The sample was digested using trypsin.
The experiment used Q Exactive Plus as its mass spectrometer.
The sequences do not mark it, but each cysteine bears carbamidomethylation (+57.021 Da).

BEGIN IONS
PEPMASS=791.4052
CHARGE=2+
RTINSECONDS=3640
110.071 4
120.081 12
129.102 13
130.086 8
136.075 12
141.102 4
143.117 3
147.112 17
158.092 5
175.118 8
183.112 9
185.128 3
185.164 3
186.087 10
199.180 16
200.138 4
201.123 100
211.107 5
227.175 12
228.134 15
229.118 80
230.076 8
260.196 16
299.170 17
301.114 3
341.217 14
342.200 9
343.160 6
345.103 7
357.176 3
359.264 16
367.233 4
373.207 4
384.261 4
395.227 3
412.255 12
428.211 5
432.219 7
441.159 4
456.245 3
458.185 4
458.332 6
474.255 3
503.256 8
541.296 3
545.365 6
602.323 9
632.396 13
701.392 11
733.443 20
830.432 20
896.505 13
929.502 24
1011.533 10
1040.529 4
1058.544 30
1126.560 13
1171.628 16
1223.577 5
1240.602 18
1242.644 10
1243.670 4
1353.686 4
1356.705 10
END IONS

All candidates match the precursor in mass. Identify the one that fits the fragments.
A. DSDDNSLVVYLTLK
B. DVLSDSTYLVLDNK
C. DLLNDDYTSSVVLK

The answer is C.

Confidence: firm, 99%
Matched peaks:
- 129.102: y1-H2O
- 130.086: y1-NH3
- 136.075: imm. Y
- 147.112: y1
- 200.138: int LN-CO
- 201.123: a2
- 211.107: b2-H2O
- 228.134: int LN
- 229.118: b2
- 230.076: int ND
- 260.196: y2
- 342.200: b3
- 343.160: int LND
- 345.103: int NDD
- 359.264: y3
- 373.207: int SSVV
- 456.245: b4
- 458.185: int LNDD
- 458.332: y4
- 545.365: y5
- 632.396: y6
- 733.443: y7
- 896.505: y8
- 1011.533: y9
- 1126.560: y10
- 1223.577: y11-NH3
- 1240.602: y11
- 1353.686: y12
Probably mixed in: ILNALEVEVVAGAER, 2+, precursor 791.94. Ions: y1 175.118, b2 227.175, b3 341.217, b4 412.255, y4 432.219, y5 503.256, y6 602.323, y7 701.392, y8 830.432, y9 929.502, y10 1058.544, y11 1171.628, y13 1356.705